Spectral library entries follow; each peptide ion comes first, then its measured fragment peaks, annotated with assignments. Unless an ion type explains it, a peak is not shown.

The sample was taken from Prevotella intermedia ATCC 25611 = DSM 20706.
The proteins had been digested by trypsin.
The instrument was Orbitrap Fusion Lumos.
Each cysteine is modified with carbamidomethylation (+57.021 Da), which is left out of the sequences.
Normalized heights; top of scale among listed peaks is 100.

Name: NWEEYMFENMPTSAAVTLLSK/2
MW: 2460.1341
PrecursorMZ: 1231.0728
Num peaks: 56
120.0806 6 imm. F
129.1022 6 y1-H2O
136.0754 11 imm. Y
147.1126 10 y1
159.0914 14 imm. W
215.1390 8 internal TL
216.1339 5 y2-H2O
234.1447 29 y2
259.0926 15 internal EE
273.1347 42 a2
277.1185 7 internal FE
283.1188 5 b2-H2O
284.1032 27 b2-NH3
293.1139 6 internal EY
295.1116 6 internal YM
301.1297 63 b2
316.1293 12 internal WE
329.1832 6 internal SAAV
347.2292 22 y3
357.1772 9 internal PTSA
391.1608 8 internal FEN
404.1458 11 internal EEY-H2O
412.1617 5 b3-H2O
413.1455 7 b3-NH3
422.1558 18 internal EEY
428.2142 25 internal PTSAA
430.1723 42 b3
445.1716 13 internal WEE
460.3129 16 y4
522.2008 8 internal MFEN
527.2832 23 internal PTSAAV
542.1892 19 b4-NH3
559.2149 45 b4
561.3615 48 y5
660.4282 15 y6
694.2822 9 a5
704.2686 5 b5-H2O
705.2536 11 b5-NH3
722.2786 18 b5
731.4662 21 y7
802.5049 10 y8
836.2927 9 b6-NH3
853.3178 8 b6
889.5331 11 y9
983.3639 7 b7-NH3
990.5845 7 y10
1000.3790 6 b7
1069.6230 9 y11-H2O
1087.6354 100 y11
1129.4247 6 b8
1218.6742 21 y12
1332.7177 15 y13
1374.5098 6 b10
1461.7616 23 y14
1608.8273 21 y15
1739.8656 12 y16
Chance of being right: 0.99